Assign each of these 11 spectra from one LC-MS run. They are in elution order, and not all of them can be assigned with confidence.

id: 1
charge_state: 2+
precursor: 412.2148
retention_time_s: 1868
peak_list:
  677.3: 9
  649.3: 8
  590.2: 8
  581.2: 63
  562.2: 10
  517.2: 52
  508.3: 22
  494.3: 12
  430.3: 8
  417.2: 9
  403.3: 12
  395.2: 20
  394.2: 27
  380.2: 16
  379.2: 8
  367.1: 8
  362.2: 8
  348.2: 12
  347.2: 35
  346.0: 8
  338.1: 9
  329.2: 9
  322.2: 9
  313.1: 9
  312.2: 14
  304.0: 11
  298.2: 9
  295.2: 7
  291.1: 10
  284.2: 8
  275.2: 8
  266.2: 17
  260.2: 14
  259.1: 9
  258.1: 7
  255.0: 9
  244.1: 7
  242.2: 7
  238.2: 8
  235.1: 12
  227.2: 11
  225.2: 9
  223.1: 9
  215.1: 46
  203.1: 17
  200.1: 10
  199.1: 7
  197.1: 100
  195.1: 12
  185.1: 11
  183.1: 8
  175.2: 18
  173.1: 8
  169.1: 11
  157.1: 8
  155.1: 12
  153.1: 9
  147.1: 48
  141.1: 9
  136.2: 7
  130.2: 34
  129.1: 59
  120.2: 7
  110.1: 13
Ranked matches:
1. EISM(ox)SIK: 95%
Precursor mass error: -0.8 ppm
Share of listed intensity explained: 34%
Assignments:
581.2 → y5
129.1 → y1-H2O
147.1 → y1
215.1 → a2
347.2 → y3
312.2 → b3-H2O
260.2 → y2
403.3 → precursor-H2O++
494.3 → y4
291.1 → y5++
225.2 → b2-H2O
329.2 → y3-H2O
677.3 → b6
649.3 → a6
242.2 → y2-H2O

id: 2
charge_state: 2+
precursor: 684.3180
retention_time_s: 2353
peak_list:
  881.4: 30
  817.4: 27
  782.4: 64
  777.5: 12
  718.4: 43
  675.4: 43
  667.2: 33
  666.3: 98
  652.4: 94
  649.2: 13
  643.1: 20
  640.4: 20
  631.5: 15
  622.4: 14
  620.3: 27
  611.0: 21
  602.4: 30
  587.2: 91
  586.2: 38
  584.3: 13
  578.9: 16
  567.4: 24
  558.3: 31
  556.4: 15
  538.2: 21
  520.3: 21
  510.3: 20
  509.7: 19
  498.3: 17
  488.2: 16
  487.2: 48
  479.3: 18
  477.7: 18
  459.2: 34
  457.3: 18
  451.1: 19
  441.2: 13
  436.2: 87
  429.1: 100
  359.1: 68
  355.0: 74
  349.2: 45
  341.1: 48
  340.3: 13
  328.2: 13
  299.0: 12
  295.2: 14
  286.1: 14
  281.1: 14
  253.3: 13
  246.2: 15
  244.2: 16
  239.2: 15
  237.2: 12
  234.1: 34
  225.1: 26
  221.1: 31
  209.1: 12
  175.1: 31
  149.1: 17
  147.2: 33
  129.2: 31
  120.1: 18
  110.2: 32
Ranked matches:
1. FSDHVSSNTM(ox)VK: 90%
Precursor mass error: +2.0 ppm
Share of listed intensity explained: 23%
Assignments:
782.4 → y7
487.2 → b4
675.4 → precursor-H2O++
586.2 → b5
459.2 → a4
147.2 → y1
110.2 → imm(H)
129.2 → y1-H2O
881.4 → y8
567.4 → y10++
611.0 → y11++
488.2 → b4 isotope
246.2 → y2
441.2 → y8++

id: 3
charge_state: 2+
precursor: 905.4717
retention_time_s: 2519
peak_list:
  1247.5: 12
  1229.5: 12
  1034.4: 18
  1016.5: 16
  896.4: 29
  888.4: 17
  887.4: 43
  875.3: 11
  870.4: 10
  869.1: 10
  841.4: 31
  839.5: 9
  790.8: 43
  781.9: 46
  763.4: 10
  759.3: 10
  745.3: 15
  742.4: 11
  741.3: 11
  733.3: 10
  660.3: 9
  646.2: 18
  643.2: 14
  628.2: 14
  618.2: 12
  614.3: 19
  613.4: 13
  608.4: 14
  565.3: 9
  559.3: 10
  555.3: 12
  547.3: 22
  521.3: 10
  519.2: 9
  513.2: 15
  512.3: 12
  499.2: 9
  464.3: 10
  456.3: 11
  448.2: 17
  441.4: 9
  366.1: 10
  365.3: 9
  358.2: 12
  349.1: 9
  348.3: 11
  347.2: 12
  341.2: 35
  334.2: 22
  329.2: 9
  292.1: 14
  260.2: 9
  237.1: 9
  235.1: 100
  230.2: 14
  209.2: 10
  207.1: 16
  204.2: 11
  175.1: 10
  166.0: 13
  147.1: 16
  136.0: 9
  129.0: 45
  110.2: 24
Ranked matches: unknown

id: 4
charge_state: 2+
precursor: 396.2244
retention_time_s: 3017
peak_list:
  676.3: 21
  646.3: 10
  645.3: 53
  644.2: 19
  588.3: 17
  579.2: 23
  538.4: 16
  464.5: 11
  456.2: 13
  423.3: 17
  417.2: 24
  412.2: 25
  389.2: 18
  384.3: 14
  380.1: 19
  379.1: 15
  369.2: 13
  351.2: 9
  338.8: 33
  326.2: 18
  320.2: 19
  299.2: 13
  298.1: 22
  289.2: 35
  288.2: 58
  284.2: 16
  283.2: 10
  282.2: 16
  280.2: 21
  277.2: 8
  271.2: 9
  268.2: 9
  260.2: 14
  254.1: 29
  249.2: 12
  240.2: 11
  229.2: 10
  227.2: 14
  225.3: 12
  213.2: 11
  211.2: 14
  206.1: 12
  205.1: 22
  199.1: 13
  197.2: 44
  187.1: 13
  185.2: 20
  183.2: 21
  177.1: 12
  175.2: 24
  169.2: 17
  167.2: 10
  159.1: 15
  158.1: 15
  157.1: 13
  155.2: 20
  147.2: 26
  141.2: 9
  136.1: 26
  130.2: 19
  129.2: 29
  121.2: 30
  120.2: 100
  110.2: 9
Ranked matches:
1. FGALDIR: 55%
2. FGAEVLR: 10%
More than one peptide fits the precursor and some of the fragments.
Assignments (top candidate):
288.2 → y2
175.2 → y1
205.1 → b2
644.2 → y6
389.2 → b4
157.1 → y1-H2O
187.1 → b2-H2O
177.1 → a2

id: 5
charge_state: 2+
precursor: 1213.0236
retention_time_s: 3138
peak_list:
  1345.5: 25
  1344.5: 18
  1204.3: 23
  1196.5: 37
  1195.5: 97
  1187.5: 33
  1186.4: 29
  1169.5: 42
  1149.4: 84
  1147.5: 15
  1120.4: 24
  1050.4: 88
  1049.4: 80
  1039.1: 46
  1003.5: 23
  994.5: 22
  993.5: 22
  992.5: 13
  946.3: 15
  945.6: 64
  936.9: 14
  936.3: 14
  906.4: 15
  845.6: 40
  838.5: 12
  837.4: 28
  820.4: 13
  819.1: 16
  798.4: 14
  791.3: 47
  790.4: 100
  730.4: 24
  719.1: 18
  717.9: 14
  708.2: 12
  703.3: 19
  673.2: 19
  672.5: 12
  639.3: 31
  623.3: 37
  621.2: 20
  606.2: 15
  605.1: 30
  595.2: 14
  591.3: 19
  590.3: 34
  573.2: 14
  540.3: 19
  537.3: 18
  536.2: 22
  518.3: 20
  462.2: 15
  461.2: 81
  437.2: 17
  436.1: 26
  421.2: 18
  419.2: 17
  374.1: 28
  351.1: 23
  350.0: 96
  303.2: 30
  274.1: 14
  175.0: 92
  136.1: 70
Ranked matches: no confident match

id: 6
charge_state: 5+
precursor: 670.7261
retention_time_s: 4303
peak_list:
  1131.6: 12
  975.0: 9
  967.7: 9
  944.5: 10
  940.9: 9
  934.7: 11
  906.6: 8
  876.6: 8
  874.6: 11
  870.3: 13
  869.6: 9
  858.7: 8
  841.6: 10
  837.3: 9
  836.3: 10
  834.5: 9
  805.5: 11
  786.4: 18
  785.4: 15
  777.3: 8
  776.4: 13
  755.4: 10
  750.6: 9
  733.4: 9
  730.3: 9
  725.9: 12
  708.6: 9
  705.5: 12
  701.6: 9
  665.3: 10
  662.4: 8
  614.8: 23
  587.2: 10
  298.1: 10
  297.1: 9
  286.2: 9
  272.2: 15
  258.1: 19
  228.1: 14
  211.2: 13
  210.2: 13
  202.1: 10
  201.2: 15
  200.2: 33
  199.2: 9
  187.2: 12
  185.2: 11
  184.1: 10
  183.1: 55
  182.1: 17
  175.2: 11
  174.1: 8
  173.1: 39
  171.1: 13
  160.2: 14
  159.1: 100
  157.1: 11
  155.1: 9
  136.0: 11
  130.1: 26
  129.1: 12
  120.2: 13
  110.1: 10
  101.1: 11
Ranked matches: no peptide assigned

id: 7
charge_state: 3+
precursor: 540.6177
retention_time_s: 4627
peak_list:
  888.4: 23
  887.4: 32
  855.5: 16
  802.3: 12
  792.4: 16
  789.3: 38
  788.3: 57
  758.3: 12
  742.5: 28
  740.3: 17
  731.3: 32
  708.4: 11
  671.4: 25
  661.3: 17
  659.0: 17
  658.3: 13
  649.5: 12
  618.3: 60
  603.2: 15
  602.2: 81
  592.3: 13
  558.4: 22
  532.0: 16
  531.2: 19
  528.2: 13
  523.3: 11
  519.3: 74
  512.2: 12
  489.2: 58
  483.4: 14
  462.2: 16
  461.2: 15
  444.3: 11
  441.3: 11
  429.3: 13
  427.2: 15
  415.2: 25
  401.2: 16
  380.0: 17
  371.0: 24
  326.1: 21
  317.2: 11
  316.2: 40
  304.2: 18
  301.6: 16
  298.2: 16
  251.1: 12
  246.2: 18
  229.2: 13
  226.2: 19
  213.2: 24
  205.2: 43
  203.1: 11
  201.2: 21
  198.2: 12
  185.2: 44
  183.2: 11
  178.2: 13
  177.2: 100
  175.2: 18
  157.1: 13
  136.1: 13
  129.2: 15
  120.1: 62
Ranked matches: none found

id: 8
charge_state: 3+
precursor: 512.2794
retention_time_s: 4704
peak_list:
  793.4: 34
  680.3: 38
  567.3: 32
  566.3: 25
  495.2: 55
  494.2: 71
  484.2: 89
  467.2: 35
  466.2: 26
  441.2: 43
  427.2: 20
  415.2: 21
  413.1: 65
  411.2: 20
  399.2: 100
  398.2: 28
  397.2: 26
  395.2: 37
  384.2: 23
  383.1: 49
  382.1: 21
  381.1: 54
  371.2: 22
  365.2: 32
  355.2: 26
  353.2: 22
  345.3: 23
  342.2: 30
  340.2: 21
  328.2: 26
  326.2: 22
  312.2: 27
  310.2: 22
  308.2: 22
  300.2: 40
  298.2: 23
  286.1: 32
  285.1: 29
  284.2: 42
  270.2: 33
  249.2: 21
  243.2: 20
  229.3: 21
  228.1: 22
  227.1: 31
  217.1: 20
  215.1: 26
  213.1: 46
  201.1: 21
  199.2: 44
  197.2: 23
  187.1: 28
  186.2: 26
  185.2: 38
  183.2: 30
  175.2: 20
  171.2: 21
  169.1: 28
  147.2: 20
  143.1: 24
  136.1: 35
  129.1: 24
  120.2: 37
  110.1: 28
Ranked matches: not identified

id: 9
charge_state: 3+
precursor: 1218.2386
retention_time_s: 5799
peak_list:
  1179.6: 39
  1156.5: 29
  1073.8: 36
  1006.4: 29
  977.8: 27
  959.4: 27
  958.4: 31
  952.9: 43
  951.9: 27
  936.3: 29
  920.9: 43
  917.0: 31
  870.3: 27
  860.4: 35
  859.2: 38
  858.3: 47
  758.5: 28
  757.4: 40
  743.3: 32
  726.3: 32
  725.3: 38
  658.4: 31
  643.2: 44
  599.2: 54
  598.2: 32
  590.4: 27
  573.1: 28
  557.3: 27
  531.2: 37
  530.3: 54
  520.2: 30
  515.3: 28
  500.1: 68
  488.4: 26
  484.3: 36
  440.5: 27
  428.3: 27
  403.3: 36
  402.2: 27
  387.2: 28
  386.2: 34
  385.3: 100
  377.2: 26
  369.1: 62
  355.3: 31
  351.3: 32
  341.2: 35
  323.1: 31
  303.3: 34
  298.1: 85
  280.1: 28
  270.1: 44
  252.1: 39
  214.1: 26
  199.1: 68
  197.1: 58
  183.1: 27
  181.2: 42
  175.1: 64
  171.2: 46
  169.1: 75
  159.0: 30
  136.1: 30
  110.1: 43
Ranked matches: no reliable match

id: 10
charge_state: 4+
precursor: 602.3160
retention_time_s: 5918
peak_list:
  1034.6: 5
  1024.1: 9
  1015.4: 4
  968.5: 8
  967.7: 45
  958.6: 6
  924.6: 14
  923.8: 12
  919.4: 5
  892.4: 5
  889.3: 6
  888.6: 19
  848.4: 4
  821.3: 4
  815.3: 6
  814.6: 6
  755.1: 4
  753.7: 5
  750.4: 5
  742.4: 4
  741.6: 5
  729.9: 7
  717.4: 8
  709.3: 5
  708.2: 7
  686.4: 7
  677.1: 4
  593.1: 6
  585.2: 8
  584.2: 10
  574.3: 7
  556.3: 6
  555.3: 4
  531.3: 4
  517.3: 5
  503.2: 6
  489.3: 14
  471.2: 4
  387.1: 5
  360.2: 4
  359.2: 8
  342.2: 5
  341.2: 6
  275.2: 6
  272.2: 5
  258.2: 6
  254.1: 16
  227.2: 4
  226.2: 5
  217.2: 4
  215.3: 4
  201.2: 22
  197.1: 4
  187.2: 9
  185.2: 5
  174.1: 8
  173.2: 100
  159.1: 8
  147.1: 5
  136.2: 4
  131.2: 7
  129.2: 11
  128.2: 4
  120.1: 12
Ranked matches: no peptide assigned

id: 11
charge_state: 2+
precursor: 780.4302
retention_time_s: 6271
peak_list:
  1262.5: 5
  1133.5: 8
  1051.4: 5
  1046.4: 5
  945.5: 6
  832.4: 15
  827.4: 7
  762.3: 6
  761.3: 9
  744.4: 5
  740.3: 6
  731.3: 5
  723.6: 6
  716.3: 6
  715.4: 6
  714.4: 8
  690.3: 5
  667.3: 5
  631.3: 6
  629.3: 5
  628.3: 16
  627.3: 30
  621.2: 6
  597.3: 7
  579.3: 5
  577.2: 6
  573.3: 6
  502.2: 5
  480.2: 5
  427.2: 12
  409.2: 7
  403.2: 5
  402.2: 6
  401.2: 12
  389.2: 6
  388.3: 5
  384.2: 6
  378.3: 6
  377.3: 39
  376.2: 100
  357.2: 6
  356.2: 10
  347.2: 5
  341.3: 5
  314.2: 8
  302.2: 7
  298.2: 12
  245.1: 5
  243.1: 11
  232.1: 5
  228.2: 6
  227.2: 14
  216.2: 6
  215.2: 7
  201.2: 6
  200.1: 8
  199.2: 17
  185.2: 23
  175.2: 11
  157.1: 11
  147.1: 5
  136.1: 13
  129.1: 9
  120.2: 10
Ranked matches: none found

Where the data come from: Sample species: Salmonella phage SPN3US. The sample: material: cells; medium: M9CA medium with glucose. Enzyme: trypsin. MS instrument: Orbitrap Fusion Lumos. Fragment masses are of low resolution, good to about 0.5 m/z.